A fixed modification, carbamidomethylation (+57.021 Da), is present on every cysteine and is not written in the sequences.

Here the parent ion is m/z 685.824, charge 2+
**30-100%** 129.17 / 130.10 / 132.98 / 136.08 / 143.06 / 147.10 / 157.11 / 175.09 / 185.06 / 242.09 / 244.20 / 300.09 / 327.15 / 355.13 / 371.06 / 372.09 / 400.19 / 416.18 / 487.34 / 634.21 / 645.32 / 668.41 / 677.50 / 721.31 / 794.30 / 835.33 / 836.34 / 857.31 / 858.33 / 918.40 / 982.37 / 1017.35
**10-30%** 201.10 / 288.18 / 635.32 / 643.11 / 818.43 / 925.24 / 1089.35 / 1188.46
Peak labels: 157.11 y1-18, 175.09 y1, 288.18 y2, 300.09 b3-18, 371.06 b4-18, 416.18 y4, 487.34 y5, 634.21 y6, 635.32 y6 iso1, 721.31 y7, 818.43 y8-17, 835.33 y8, 982.37 y9
Best match: ESTAM(+15.99)NSFAGALR (very high, 99%)
PTMs: oxidation on M5
Chemical formula: C56H91N17O21S
Calculated monoisotopic mass: 1369.6296 Da
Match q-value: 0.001
From protein: T-complex protein 1 subunit beta (A0A913XD81)
Residues: 430-442
Species: Exaiptasia diaphana

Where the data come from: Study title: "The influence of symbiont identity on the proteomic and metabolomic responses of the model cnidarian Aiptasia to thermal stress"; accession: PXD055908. The specimen is from Exaiptasia diaphana. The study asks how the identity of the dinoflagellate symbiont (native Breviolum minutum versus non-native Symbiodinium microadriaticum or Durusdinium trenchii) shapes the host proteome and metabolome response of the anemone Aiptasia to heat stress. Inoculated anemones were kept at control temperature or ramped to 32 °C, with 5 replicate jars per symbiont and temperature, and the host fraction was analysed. Conditions of this sample: material: host tissue fraction (symbionts removed). The protease here was trypsin. Instrument: Orbitrap Fusion Lumos; fragmentation: HCD. Low-resolution MS/MS; allow 0.5 m/z on fragment masses.